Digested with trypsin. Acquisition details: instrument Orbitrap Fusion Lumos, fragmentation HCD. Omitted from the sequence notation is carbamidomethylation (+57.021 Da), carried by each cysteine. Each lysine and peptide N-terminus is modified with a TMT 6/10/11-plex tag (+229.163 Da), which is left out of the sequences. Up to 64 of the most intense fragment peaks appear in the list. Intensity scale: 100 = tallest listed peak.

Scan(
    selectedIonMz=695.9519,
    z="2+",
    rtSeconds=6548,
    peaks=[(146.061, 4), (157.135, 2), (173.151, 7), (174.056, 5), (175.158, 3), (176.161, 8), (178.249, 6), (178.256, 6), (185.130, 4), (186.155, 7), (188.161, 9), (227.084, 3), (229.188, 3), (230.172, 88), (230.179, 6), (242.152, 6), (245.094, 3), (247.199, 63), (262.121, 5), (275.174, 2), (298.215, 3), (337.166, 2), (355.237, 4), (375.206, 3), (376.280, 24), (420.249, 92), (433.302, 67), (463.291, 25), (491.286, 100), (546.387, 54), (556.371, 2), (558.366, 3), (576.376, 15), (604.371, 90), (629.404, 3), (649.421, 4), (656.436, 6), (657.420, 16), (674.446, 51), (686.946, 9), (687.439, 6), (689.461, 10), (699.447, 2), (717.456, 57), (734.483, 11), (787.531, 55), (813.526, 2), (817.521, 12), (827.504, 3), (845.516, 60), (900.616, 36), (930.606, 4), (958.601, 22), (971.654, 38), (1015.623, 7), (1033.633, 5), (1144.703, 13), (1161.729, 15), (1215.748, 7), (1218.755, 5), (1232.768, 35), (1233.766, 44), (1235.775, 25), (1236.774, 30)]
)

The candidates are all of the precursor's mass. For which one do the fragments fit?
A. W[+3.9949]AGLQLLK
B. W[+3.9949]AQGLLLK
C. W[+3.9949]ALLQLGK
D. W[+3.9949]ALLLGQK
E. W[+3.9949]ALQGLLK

Answer: C, W[+3.9949]ALLQLGK. The number of matched b and y ions is 6 for A, 6 for B, 14 for C, 10 for D and 8 for E.

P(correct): 0.90
Fragment annotation: internal-AL-CO = 157.135, internal-AL = 185.130, tag ion = 230.172, internal-LQ = 242.152, internal-ALL = 298.215, internal-LLQ = 355.237, y_1 = 376.280, b_1 = 420.249, y_2 = 433.302, a_2 = 463.291, b_2 = 491.286, y_3 = 546.387, a_3 = 576.376, b_3 = 604.371, y_4-H2O = 656.436, y_4-NH3 = 657.420, y_4 = 674.446, precursor-H2O^2 = 686.946, precursor-NH3^2 = 687.439, a_4 = 689.461, b_4-H2O = 699.447, b_4 = 717.456, y_5 = 787.531, a_5 = 817.521, b_5-H2O = 827.504, b_5 = 845.516, y_6 = 900.616, a_6 = 930.606, b_6 = 958.601, y_7 = 971.654, b_7 = 1015.623